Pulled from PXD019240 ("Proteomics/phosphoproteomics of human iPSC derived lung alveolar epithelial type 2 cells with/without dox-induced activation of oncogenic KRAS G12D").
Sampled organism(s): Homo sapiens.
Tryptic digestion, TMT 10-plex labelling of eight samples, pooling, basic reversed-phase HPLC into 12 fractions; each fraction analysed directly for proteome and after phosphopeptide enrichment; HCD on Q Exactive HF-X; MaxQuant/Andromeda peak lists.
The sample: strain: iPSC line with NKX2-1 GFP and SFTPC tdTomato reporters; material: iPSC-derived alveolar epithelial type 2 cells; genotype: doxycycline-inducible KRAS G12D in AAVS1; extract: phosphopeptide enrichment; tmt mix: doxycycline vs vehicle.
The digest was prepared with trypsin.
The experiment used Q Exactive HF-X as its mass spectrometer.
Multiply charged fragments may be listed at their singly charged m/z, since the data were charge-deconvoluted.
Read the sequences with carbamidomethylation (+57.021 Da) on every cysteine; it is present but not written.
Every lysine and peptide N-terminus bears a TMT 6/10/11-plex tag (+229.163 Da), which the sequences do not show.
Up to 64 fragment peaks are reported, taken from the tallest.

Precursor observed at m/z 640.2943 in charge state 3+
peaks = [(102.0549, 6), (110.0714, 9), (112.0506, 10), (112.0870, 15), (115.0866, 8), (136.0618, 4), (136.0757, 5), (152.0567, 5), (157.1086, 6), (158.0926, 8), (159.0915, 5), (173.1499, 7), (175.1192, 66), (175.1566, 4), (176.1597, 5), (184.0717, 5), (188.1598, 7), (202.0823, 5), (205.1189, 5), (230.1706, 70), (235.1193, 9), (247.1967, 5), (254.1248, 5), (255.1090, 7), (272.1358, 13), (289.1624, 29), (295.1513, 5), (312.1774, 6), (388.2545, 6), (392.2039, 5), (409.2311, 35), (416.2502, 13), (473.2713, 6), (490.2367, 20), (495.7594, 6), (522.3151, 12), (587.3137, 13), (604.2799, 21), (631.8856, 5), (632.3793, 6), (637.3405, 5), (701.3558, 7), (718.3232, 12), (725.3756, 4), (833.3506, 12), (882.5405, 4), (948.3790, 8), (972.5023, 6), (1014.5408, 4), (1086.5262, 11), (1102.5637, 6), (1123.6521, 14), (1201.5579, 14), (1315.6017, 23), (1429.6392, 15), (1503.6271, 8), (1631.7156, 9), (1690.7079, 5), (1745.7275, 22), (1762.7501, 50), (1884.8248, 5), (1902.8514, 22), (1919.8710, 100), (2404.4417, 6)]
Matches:
1) WGNNNRDN[Deamidated]NNSNNR, 95%
Formula: C72[13C]4H116N29[15N]O29
Theoretical neutral mass: 1917.8629 Da
Error: -1.0 ppm
Intensity explained: 47%
Protein match: Heterogeneous nuclear ribonucleoprotein U-like protein 1 (HNRNPUL1, Q9BUJ2)
Organism: Homo sapiens
Observed mass: 1917.861 Da
Identified fragments:
- 112.0870: imm R-NH3
- 157.1086: y1-H2O
- 158.0926: y1-NH3
- 159.0915: imm W
- 175.1192: y1
- 230.1706: whole tag
- 272.1358: y2-NH3
- 289.1624: y2
- 388.2545: a1
- 416.2502: b1
- 473.2713: b2
- 490.2367: y4
- 587.3137: b3
- 604.2799: y5
- 701.3558: b4
- 718.3232: y6
- 833.3506: y7
- 948.3790: y8
- 1086.5262: b7
- 1201.5579: b8
- 1315.6017: b9
- 1429.6392: b10
- 1503.6271: y13